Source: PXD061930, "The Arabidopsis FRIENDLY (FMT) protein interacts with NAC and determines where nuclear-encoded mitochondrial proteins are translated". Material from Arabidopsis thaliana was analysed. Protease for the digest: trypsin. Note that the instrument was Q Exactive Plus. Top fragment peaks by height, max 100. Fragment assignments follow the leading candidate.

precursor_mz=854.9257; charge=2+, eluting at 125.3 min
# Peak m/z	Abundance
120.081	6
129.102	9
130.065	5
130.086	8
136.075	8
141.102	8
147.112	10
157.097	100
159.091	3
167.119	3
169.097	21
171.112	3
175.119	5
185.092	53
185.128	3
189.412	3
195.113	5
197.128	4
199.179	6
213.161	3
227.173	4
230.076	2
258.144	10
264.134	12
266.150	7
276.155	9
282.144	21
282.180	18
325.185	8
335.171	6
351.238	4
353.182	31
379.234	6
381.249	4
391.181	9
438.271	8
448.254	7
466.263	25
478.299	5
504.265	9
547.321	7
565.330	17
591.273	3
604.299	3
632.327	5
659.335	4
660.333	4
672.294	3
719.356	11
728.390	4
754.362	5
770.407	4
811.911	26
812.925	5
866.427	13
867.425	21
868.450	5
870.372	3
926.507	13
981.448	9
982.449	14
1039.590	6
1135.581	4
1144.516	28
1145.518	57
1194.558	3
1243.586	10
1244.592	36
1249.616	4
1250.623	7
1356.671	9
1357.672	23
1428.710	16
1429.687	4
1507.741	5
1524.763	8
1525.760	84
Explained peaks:
imm F 120.08
y1-H2O 129.10
y1-NH3 130.09
imm Y 136.08
internal PA-CO 141.10
y1 147.11
a2 157.10
internal PP-CO 167.12
internal PA 169.10
b2 185.09
internal AL 185.13
internal PP 195.11
internal LV 213.16
y2-H2O 258.14
b3-H2O 264.13
internal PPA 266.15
y2 276.16
b3 282.14
internal PAL 282.18
a4 325.19
b4-H2O 335.17
b4 353.18
internal PPAL 379.23
internal PALV 381.25
y3 391.18
a5 438.27
b5-H2O 448.25
b5 466.26
internal PPALV 478.30
y4 504.27
b6-H2O 547.32
b6 565.33
y5 632.33
internal PALVYD 659.34
y6 719.36
b7 728.39
y13-NH3++ 754.36
y7 866.43
y8 981.45
y9 1144.52
y10 1243.59
y11 1356.67
y13-NH3 1507.74
y13 1524.76
Best candidate: SPPALVYDFSQLDEK (confidence 99%)
Monoisotopic mass: 1707.8356 Da
Cleavages seen: 13 of 14
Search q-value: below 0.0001
Precursor neutral mass: 1707.837 Da